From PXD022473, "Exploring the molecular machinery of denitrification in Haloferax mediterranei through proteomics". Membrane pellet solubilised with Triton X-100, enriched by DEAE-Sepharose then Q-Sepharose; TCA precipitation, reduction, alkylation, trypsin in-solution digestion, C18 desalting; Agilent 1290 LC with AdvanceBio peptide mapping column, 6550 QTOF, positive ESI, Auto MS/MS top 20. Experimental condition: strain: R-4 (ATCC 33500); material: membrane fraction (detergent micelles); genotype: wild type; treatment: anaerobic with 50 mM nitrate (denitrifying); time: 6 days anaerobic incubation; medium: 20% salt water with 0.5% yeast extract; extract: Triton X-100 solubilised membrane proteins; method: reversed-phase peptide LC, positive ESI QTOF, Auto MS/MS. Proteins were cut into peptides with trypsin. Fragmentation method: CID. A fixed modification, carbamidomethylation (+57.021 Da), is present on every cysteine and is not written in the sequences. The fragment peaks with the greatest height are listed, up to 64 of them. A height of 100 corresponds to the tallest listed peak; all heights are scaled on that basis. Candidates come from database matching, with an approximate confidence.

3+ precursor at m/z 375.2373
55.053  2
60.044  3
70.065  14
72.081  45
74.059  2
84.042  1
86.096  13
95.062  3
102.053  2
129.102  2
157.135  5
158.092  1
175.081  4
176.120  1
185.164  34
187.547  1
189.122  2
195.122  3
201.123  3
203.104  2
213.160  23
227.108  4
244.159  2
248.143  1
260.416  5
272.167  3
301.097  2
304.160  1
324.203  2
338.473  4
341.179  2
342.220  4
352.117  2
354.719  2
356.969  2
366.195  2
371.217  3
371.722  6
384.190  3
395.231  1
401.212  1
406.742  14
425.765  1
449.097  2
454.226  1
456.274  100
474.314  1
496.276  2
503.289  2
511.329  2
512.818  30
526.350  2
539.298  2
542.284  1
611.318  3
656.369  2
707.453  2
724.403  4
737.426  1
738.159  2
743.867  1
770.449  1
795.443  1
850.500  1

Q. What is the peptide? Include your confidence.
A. VLVALARPER
Match confidence: very strong
Competing matches: none in contention

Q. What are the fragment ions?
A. 456.274 y8++, 72.081 imm V, 185.164 a2+, 512.818 y9++, 213.160 b2+, 406.742 y7++, 70.065 imm P, 86.096 imm L/I, 724.403 y6-NH3+, 384.190 y3-NH3+, 371.217 y6++, 611.318 y5-NH3+, 539.298 y4-H2O+, 102.053 imm E, 304.160 y2+, 158.092 y1-NH3+, 795.443 y7-NH3+, 401.212 y3+